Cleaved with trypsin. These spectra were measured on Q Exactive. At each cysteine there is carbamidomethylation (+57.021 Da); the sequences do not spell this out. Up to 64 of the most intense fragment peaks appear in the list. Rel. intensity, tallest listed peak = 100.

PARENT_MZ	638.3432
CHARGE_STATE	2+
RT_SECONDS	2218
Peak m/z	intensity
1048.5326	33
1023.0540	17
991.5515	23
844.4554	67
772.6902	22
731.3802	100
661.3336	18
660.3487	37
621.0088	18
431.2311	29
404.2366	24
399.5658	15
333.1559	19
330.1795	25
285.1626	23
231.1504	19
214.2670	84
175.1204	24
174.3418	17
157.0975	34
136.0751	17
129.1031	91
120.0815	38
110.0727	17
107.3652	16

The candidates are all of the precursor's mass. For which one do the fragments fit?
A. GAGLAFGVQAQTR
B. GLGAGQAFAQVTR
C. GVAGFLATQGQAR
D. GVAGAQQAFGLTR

Option C.

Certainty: secure, 99%
Identified fragments: 175.1204: y_1, 431.2311: y_4, 660.3487: y_6, 731.3802: y_7, 844.4554: y_8, 991.5515: y_9, 1048.5326: y_10, 157.0975: b_2, 129.1031: a_2, 120.0815: imm. F